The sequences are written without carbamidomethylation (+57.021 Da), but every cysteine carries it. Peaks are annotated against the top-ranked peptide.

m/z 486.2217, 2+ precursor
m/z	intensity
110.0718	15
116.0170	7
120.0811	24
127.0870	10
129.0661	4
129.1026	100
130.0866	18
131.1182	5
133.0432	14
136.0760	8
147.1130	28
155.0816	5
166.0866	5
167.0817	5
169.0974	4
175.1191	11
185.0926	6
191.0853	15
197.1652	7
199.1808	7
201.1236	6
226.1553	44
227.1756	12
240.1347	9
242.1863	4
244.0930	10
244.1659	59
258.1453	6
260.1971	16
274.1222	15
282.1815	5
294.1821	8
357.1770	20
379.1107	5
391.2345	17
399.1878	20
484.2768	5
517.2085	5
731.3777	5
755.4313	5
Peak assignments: 166.0866 y1 +F, 294.1821 y2 +K, 391.2345 y3 +P, 379.1107 b3 +M[Oxidation]AC, 155.0816 b2-64, 517.2085 b5-64, 191.0853 a2, 120.0811 F immonium, 133.0432 C(cam) immonium
Candidate peptides: {"M[Oxidation]ACTTPKF": "probable, 90%"}
Theoretical neutral mass: 970.4252 Da
Precursor error: +3.7 ppm
Bonds covered: 4 of 7
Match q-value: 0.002
Residues the ladder does not order: M1-C3

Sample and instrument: In terms of species, the sample is from Mus musculus. The sample: strain: C57BL/6J; material: isolated lung alveolar type 2 cells; genotype: Sftpc I73T knock-in (I73T/CreERT). The sample was digested using trypsin. These are HCD spectra acquired on Q Exactive HF.